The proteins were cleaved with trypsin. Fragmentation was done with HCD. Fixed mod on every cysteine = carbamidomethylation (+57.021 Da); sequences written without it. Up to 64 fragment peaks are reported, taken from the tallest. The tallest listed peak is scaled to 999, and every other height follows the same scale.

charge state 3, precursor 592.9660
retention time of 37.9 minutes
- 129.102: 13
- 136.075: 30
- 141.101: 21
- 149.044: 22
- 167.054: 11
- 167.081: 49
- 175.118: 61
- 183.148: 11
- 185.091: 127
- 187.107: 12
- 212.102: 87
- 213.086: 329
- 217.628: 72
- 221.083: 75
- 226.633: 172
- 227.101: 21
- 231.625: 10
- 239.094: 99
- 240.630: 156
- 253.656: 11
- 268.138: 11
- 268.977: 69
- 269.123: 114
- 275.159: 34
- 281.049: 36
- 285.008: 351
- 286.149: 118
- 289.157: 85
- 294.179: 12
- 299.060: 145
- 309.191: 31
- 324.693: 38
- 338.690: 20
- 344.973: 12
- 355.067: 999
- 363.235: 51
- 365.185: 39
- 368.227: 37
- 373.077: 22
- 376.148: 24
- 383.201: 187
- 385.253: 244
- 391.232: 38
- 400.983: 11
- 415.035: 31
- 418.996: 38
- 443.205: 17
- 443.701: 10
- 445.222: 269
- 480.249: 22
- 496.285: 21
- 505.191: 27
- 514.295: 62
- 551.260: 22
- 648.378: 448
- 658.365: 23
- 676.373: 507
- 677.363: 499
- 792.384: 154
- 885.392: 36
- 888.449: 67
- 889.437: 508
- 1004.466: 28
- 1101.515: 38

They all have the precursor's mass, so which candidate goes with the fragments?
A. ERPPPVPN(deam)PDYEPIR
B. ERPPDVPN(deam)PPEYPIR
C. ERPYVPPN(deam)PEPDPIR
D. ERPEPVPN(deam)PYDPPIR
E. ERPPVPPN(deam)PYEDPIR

Candidate A: ERPPPVPN(deam)PDYEPIR. b and y ions with a match: 18 for A, 7 for B, 4 for C, 4 for D and 15 for E.

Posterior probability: 0.99
Peak annotations: {"Imm-Y": 136.075, "y1": 175.118, "int PN(deam)-CO": 185.091, "int PN(deam)": 213.086, "int EP": 227.101, "b4-H2O++": 231.625, "b4++": 240.630, "b2-H2O": 268.138, "b2-NH3": 269.123, "b2": 286.149, "b5++": 289.157, "int PPV": 294.179, "b6++": 338.690, "y3-NH3": 368.227, "int PDY": 376.148, "b3": 383.201, "y3": 385.253, "int PPPV": 391.232, "y7++": 445.222, "b4": 480.249, "y4-H2O": 496.285, "int PDYE": 505.191, "y4": 514.295, "y9++": 551.260, "a6": 648.378, "b6-H2O": 658.365, "b6": 676.373, "y5": 677.363, "y6": 792.384, "b8": 888.449, "y7": 889.437, "y8": 1004.466, "y9": 1101.515}